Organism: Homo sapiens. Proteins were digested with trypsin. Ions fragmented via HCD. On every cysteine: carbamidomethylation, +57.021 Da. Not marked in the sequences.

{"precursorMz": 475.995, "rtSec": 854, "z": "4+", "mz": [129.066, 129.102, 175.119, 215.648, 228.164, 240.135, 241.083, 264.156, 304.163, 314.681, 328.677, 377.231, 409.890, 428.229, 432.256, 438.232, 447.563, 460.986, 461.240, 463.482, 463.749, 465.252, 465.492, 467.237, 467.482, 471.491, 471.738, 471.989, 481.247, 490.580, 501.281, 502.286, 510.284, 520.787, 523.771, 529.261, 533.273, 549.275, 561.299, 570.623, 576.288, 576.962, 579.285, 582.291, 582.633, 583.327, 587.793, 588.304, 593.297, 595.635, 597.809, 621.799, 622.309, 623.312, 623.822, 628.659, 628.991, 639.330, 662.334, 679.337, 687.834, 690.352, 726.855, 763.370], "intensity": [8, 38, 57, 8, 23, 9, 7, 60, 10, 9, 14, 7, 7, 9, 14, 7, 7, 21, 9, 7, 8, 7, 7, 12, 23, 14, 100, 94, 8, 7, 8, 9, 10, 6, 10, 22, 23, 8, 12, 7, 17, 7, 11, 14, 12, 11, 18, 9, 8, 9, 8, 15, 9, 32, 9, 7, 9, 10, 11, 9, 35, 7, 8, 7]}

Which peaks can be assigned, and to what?
- y1, 175.119
- y2, 304.163
- y3, 432.256
- y4, 561.299
- y5, 690.352
- y8++, 523.771
- y9++, 587.793
- y10++, 623.312
- y11++, 687.834
- y13+++, 549.275
- b4++, 264.156
- b5++, 328.677
- b7++, 428.229
- b8++, 463.749
- b11+++, 447.563
- b12+++, 490.580
- b13+++, 533.273
- b14+++, 576.288
- y9-NH3++, 579.285
- b4-NH3, 510.284
- b5-NH3, 639.330
- b10-NH3++, 597.809
- b11-NH3++, 662.334
- b12-NH3++, 726.855
- precursor-H2O++++, 471.491
- precursor-NH3++++, 471.738
- precursor-NH3++++ isotope, 471.989

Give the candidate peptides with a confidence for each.
VRRDEAQAREEEKER
Confidence: 0.99

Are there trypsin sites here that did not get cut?
Number missed: 4, directly after R2, R3, R9 and K13.

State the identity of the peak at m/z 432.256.
m/z 432.256 is labelled y3, which refers to the last 3 residues (KER), charge 1+.

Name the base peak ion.
The identity of the m/z 471.738 peak is precursor-NH3++++: the whole peptide after loss of ammonia.